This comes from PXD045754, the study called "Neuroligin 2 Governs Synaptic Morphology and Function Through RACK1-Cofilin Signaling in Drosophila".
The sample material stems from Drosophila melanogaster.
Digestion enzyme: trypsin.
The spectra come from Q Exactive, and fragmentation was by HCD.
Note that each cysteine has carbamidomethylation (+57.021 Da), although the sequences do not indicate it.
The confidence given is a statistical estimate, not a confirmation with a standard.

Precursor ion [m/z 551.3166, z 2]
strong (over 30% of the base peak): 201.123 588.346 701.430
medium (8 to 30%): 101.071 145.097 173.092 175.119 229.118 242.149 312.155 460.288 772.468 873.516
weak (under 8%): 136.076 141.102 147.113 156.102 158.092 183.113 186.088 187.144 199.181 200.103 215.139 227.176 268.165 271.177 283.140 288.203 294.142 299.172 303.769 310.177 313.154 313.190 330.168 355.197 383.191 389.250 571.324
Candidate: DLTALQATIR (prob. 0.99)
Formula: C47H84N14O16
Calculated mass: 1100.6190 Da
Mass error: -0.3 ppm
Matched intensity: 85%
Backbone bonds with an ion: 8 of 9
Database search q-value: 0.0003
Observed mass: 1100.619 Da
Residues whose order the peaks leave open: D1-L2
Identified fragments: Imm-Q at 101.071 | TA-CO internal at 145.097 | y1-NH3 at 158.092 | TA internal at 173.092 | y1 at 175.119 | LT-CO internal at 187.144 | QA internal at 200.103 | a2 at 201.123 | LT internal at 215.139 | b2 at 229.118 | LQ internal at 242.149 | y2-NH3 at 271.177 | y2 at 288.203 | b3-H2O at 312.155 | ALQ internal at 313.190 | b3 at 330.168 | b4-H2O at 383.191 | y3 at 389.250 | y4 at 460.288 | y5-NH3 at 571.324 | y5 at 588.346 | y6 at 701.430 | y7 at 772.468 | y8 at 873.516